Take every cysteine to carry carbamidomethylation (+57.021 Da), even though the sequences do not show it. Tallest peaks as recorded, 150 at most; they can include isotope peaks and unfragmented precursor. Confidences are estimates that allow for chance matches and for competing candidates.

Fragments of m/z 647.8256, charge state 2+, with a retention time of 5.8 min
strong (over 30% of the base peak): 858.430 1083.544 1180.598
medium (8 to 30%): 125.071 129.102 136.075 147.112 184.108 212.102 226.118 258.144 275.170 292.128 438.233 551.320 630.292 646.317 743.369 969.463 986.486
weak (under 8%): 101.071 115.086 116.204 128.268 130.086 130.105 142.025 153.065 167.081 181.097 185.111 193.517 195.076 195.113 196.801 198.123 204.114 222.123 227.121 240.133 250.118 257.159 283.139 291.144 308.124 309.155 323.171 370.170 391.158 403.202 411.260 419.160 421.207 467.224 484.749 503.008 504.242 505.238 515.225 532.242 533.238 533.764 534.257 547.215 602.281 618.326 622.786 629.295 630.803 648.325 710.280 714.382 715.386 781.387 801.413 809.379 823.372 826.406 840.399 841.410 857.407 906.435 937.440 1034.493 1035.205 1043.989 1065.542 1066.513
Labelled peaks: 147.112 -> y1 +K; 275.170 -> y2 +Q; 438.233 -> y3 +Y; 551.320 -> y4 +I; 714.382 -> y5 +Y; 801.413 -> y6 +S; 858.430 -> y7 +G; 986.486 -> y8 +Q; 1083.544 -> y9 +P; 1180.598 -> y10 +P; 212.102 -> b2 +NP; 309.155 -> b3 +P; 857.407 -> b8; 129.102 -> y1-18; 130.086 -> y1-17; 257.159 -> y2-18; 258.144 -> y2-17; 421.207 -> y3-17; 841.410 -> y7-17; 969.463 -> y8-17; 484.749 -> y8-18^2; 1065.542 -> y9-18; 1066.513 -> y9-17; 533.764 -> y9-17^2; 195.076 -> b2-17; 291.144 -> b3-18; 292.128 -> b3-17; 184.108 -> a2; 195.113 -> internal PP; 198.123 -> internal PQ-28; 226.118 -> internal PQ; 283.139 -> internal PQG; 308.124 -> internal GSY; 323.171 -> internal PPQ; 370.170 -> internal PQGS; 467.224 -> internal PPQGS; 533.238 -> internal PQGSY; 646.317 -> internal PQGSYI; 101.071 -> immonium Q; 136.075 -> immonium Y; 130.105 -> y1-18 13C; 185.111 -> a2 13C; 227.121 -> internal PQ 13C
Best hit: NPPQGSYIYQK 99%
Mods: none | Elemental formula: C59H87N15O18 | Calculated monoisotopic mass: 1293.6354 Da | Error: +1.0 ppm | Matched intensity: 76% | Bonds covered: 10 of 10 | Neutral mass: 1293.637 Da | Order taken from the database: none

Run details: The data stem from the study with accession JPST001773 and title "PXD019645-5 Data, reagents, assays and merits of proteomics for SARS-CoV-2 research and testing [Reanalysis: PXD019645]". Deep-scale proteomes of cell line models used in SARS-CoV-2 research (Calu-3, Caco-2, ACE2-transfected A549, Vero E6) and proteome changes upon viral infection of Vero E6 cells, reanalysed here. Proteins were digested with trypsin. Instrument for these spectra: Orbitrap Fusion Lumos.